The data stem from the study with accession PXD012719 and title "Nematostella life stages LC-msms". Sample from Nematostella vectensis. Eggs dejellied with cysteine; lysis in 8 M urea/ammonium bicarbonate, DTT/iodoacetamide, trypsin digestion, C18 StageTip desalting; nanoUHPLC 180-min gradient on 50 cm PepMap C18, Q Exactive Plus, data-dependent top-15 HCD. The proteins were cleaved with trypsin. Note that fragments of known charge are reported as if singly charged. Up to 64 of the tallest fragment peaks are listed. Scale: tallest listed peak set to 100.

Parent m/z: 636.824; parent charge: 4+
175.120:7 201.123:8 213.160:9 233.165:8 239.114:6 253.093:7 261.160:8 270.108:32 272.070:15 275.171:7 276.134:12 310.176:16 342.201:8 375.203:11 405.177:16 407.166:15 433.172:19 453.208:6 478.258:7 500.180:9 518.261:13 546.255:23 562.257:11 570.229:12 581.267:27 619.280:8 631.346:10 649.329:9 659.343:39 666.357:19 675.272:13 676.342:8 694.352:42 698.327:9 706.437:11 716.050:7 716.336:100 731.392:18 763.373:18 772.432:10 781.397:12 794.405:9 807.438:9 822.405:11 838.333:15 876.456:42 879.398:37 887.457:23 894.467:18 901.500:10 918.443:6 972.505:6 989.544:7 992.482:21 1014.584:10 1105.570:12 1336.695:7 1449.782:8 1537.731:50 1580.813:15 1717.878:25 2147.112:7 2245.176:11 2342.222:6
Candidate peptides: {"SIHDQILSLPGDYLLYPGHDYK": "99%"}
Modified residues: none; Intensity explained: 59%; Bond coverage: 14 of 21; Species: Nematostella vectensis
Fragment annotation:
| m/z | ion |
|---|---|
| 310.176 | y2 |
| 562.257 | y4 |
| 619.280 | y5 |
| 716.336 | y6 |
| 879.398 | y7 |
| 992.482 | y8 |
| 1105.570 | y9 |
| 1537.731 | y13 |
| 201.123 | b2 |
| 453.208 | b4 |
| 581.267 | b5 |
| 694.352 | b6 |
| 807.438 | b7 |
| 894.467 | b8 |
| 698.327 | y6-H2O |
| 676.342 | b6-H2O |
| 876.456 | b8-H2O |
| 989.544 | b9-H2O |
| 666.357 | a6 |
| 253.093 | int. HD |
| 270.108 | int. PGD |
| 407.166 | int. PGHD |
| 433.172 | int. PGDY |
| 546.255 | int. PGDYL |
| 570.229 | int. PGHDY |
| 659.343 | int. PGDYLL |